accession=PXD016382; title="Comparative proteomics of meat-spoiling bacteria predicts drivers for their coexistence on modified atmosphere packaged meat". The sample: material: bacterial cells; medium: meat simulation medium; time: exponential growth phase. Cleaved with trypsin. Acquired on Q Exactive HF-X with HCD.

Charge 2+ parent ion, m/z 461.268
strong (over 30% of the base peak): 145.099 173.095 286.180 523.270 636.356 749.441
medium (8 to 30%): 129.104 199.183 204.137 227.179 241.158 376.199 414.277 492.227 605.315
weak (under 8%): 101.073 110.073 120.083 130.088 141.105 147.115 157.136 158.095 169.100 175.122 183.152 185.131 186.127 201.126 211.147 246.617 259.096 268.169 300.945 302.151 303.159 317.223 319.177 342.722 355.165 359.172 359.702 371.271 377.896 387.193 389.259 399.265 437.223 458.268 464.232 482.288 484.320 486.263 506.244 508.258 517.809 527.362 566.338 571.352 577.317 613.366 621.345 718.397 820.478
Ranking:
#1 TALIFGGSR - 99%
Modified residues: none
Formula: C41H68N12O12
Theoretical neutral mass: 920.5080 Da
Bond coverage: 7 of 8
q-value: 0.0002
From protein: UDP-N-acetylglucosamine--N-acetylmuramyl-(pentapeptide) pyrophosphoryl-undecaprenol N-acetylglucosamine transferase (murG, A0A1D2JR26)
Location: 189-197
Organism: Brochothrix thermosphacta
Order not shown by the fragments: G7-S8
What each peak is: Imm-F at 120.083, a2 at 145.099, int(AL-CO) at 157.136, y1-NH3 at 158.095, b2 at 173.095, y1 at 175.122, int(AL) at 185.131, int(LI-CO) at 199.183, int(LI) at 227.179, b3-H2O at 268.169, b3 at 286.180, y3-NH3 at 302.151, y3 at 319.177, y4-NH3 at 359.172, a4 at 371.271, y4 at 376.199, b4 at 399.265, y5-NH3 at 506.244, y5 at 523.270, y6 at 636.356, y7 at 749.441, y8 at 820.478